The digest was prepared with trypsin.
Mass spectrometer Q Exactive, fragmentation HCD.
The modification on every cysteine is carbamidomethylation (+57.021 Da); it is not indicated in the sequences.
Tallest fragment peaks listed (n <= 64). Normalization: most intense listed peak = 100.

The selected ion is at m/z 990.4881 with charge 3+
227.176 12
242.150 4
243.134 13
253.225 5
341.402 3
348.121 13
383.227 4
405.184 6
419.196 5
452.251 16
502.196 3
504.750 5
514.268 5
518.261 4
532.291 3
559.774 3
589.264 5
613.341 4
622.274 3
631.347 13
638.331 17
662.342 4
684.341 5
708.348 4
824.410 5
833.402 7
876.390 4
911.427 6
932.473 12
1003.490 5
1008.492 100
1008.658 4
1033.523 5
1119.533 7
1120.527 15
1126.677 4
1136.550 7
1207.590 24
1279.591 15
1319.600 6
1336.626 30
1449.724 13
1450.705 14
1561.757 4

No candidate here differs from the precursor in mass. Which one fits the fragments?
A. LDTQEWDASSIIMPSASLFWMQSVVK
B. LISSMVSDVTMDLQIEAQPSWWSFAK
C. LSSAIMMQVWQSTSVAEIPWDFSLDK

B (LISSMVSDVTMDLQIEAQPSWWSFAK). b and y ions matched to peaks: 0 for A, 15 for B and 0 for C.

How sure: very high, 99%
Assigned peaks: b(2)+ at 227.176; LQ internal at 242.150; IE internal at 243.134; TMD internal at 348.121; b(4)-H2O+ at 383.227; SSMV internal at 405.184; ISSM internal at 419.196; y(4)+ at 452.251; y(8)++ at 504.750; b(5)-H2O+ at 514.268; y(9)-H2O++ at 559.774; b(6)-H2O+ at 613.341; b(6)+ at 631.347; y(5)+ at 638.331; y(6)+ at 824.410; b(8)+ at 833.402; b(9)+ at 932.473; y(8)+ at 1008.492; b(10)+ at 1033.523; y(9)-NH3+ at 1119.533; y(9)+ at 1136.550; y(10)+ at 1207.590; b(12)+ at 1279.591; y(11)-NH3+ at 1319.600; y(11)+ at 1336.626; y(12)+ at 1449.724